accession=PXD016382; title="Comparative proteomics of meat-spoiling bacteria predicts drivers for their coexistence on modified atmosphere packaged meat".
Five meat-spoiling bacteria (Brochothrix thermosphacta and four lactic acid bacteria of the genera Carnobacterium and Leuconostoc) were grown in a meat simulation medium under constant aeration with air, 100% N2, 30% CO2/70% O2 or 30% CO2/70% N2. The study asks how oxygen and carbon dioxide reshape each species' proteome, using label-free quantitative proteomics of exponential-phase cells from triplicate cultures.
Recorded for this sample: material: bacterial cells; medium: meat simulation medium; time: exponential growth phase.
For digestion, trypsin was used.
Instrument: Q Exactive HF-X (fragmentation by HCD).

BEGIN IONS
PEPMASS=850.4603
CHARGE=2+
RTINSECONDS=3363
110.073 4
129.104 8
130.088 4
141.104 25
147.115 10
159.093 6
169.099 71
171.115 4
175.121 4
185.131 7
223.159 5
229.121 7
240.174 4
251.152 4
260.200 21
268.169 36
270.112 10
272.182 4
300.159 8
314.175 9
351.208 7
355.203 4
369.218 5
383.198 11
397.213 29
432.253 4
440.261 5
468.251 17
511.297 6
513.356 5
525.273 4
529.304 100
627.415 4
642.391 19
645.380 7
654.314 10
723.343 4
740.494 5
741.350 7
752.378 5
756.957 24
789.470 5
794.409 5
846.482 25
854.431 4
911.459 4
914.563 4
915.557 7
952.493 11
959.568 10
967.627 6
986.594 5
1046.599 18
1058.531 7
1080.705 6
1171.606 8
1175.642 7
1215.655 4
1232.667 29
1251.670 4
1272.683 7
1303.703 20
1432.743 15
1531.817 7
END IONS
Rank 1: PAVEAGESLGFLPGDLK, probability 99%
Modifications: none
Elemental formula: C77H122N18O25
Precursor error: +13.6 ppm
Explained intensity: 77%
Cleavages seen: 14 of 16
Precursor neutral mass: 1698.906 Da
Labelled peaks:
mz,ion
147.115,y1
260.200,y2
432.253,y4
529.304,y5
642.391,y6
846.482,y8
959.568,y9
1046.599,y10
1175.642,y11
1232.667,y12
1303.703,y13
1432.743,y14
1531.817,y15
169.099,b2
268.169,b3
397.213,b4
468.251,b5
525.273,b6
654.314,b7
741.350,b8
854.431,b9
911.459,b10
1058.531,b11
1171.606,b12
129.104,y1-18
130.088,y1-17
511.297,y5-18
723.343,b8-18
141.104,a2
240.174,a3
369.218,a4
171.115,int AV
229.121,int VE
270.112,int PGD
300.159,int AVE
383.198,int LPGD